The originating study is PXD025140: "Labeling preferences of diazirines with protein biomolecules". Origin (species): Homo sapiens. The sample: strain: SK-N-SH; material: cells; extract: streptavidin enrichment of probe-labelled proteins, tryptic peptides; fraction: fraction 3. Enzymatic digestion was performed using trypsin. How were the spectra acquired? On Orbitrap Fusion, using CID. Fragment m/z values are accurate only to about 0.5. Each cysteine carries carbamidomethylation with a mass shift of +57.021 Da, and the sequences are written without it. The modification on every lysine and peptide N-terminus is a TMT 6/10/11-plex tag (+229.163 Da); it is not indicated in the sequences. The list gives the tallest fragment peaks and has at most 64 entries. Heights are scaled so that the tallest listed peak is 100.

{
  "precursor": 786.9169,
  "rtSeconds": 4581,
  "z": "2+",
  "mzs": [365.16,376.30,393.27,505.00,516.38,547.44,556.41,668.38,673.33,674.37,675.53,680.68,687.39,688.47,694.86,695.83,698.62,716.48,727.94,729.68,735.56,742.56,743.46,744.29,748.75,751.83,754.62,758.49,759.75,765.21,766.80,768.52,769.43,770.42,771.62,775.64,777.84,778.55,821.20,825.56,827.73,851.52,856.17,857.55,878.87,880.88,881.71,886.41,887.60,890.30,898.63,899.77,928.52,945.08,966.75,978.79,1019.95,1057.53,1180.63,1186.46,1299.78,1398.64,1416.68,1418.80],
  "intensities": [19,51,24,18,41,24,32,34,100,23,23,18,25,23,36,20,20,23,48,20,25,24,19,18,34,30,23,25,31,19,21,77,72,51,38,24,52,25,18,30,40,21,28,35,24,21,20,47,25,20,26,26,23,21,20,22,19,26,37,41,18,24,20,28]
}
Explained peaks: 516.38 is y4, 716.48 is y6 +AE, 886.41 is y8 +GL, 1180.63 is y10 +YM, 393.27 is b1 +Y, 556.41 is b2 +Y, 687.39 is b3 +M, 857.55 is b5 +GL, 928.52 is b6 +A, 1057.53 is b7 +E, 1186.46 is b8 +E, 1299.78 is b9 +L, 1398.64 is b10 +V, 365.16 is a1, 777.84 is p-H2O²⁺, 887.60 is y8 13C
Ranked matches: {"YYMGLAEELVR": "99%"}
Modifications: only the fixed ones | Molecular formula: C69[13C]4H114N15[15N]O20S | Calculated mass: 1571.8221 Da | Matched intensity: 26% | From protein: Pyruvate carboxylase, mitochondrial (PC, P11498) | Position in protein: 722-732 | Protein's organism: Homo sapiens | Measured neutral mass: 1571.819 Da | Termini: one end was not made by the enzyme